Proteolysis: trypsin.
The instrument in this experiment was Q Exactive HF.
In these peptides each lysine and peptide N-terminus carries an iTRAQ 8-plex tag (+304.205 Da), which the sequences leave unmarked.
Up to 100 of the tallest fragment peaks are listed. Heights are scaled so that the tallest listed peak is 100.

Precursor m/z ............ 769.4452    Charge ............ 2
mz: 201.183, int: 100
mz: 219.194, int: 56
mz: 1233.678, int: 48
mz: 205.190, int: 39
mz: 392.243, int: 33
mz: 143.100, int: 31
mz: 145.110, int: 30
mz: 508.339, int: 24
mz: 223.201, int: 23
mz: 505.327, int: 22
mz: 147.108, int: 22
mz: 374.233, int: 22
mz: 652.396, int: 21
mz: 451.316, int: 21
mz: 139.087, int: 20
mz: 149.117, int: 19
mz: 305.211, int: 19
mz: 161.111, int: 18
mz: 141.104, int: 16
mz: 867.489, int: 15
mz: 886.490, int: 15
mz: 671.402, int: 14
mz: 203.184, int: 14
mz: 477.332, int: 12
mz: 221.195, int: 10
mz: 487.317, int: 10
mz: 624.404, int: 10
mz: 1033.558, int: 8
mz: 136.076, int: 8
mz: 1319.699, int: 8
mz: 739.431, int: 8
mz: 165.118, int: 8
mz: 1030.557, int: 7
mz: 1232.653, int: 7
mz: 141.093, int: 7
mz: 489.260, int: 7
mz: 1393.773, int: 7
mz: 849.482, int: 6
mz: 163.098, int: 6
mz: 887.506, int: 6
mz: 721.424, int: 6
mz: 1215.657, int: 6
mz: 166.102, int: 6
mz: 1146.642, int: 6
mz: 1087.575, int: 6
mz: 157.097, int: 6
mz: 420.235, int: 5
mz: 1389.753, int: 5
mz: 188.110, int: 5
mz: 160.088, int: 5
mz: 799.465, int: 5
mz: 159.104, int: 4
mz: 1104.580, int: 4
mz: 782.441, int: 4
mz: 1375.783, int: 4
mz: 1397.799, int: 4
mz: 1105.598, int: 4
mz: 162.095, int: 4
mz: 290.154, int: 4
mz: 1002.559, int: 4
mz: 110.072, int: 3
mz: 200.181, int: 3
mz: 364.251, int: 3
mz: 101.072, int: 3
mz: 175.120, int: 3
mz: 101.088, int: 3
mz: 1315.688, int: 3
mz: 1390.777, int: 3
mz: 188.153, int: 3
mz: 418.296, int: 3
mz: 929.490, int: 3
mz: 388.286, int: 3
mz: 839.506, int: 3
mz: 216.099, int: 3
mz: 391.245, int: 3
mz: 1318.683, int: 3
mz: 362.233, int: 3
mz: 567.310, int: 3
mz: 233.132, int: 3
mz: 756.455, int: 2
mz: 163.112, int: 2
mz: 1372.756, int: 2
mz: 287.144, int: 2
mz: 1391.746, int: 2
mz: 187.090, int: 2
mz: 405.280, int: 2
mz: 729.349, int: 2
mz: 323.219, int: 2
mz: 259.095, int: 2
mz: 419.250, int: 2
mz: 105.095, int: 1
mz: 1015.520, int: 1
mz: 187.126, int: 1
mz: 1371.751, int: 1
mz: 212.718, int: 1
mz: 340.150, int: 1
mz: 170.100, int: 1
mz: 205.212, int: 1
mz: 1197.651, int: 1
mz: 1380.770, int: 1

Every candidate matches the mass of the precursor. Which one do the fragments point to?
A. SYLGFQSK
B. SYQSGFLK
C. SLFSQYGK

The answer is SLFSQYGK, option C. The counts of b and y ions that match are 4 for A, 4 for B and 14 for C.

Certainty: very high, 99%
Annotated peaks: 101.072 -> imm. Q, 136.076 -> imm. Y, 305.211 -> cleaved tag, 364.251 -> a1, 392.243 -> b1, 451.316 -> y1, 477.332 -> a2, 487.317 -> b2-H2O, 505.327 -> b2, 508.339 -> y2, 624.404 -> a3, 652.396 -> b3, 671.402 -> y3, 721.424 -> b4-H2O, 739.431 -> b4, 782.441 -> y4-NH3, 799.465 -> y4, 849.482 -> b5-H2O, 867.489 -> b5, 886.490 -> y5, 1002.559 -> a6, 1030.557 -> b6, 1033.558 -> y6, 1087.575 -> b7, 1146.642 -> y7